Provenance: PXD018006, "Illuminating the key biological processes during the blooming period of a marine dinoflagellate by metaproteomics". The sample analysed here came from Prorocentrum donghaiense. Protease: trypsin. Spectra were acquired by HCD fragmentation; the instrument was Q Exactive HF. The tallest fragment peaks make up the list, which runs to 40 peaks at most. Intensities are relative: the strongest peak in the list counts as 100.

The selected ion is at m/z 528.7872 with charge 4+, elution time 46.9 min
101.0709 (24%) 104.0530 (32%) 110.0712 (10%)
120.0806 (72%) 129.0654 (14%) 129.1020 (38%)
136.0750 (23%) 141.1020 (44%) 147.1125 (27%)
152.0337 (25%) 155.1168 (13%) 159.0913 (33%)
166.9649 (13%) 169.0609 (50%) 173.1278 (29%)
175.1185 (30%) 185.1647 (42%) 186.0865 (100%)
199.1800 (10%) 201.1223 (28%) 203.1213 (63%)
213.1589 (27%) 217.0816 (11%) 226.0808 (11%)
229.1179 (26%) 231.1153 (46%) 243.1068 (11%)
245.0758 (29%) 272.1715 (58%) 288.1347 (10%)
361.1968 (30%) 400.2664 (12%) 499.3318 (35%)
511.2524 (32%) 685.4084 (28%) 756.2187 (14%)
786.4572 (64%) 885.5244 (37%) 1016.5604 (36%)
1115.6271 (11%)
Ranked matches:
1. GQIDEVNQIVMVTWVKPR, 0.99
PTMs: none; Molecular formula: C94H154N26O27S; Theoretical neutral mass: 2111.1197 Da; Bond coverage: 10 of 17; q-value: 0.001; Source protein: PCI domain-containing protein (PCOR1329_LOCUS26558, A0ABN9S512); Residues: 246-263; Measured neutral mass: 2111.120 Da; Order not shown by the fragments: G1-Q2, I3-I9
Peak annotations: 101.0709 (Q immonium) | 104.0530 (M immonium) | 159.0913 (W immonium) | 169.0609 (b2-NH3) | 173.1278 (int(VT-CO)) | 175.1185 (y1) | 185.1647 (int(IV-CO)) | 186.0865 (b2) | 201.1223 (int(VT)) | 203.1213 (int(VM-CO)) | 213.1589 (int(IV)) | 217.0816 (int(DE-CO)) | 229.1179 (int(ID)) | 231.1153 (int(VM)) | 243.1068 (int(NQ)) | 245.0758 (int(DE)) | 272.1715 (y2) | 288.1347 (int(TW)) | 400.2664 (y3) | 499.3318 (y4) | 685.4084 (y5) | 786.4572 (y6) | 885.5244 (y7) | 1016.5604 (y8) | 1115.6271 (y9)